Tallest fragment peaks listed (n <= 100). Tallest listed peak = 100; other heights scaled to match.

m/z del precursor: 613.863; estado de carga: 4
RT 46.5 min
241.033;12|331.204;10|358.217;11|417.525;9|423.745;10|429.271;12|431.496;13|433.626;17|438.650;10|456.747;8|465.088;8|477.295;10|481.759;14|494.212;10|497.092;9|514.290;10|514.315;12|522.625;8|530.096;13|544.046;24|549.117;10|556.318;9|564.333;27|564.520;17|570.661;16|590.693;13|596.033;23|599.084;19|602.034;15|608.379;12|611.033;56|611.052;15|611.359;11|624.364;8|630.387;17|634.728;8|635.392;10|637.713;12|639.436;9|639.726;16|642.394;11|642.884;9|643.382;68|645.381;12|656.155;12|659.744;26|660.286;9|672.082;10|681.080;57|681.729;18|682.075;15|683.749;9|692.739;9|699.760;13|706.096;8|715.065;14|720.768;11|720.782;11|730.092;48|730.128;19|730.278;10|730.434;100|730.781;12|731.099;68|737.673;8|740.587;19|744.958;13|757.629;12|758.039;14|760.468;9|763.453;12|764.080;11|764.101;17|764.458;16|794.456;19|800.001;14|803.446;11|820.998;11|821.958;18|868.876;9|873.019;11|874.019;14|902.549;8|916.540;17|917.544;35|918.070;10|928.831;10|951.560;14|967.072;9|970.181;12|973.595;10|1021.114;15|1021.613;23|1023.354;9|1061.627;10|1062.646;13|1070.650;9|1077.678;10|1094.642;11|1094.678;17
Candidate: M(ox)LRQILGQAKKHPSLIPLFVF (high)
Mods: oxidation on M1 | Calculated mass: 2451.4188 Da | Bond coverage: 6 of 20
Explained peaks: 514.290 is b9++, 642.394 is b11++, 611.033 is b16+++, 643.382 is b17+++, 1021.114 is b18++, 681.080 is b18+++, 1094.642 is b19++, 730.092 is b19+++, 917.544 is y8-H2O, 794.456 is b14-NH3++, 358.217 is int(PLF), 1021.613 is b18++ isotope

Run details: Taxon: Mus musculus. The sample: material: liver; extract: endogenous peptide extract. The peptides under study were measured in the absence of a protease digestion step. For these measurements the instrument was timsTOF HT.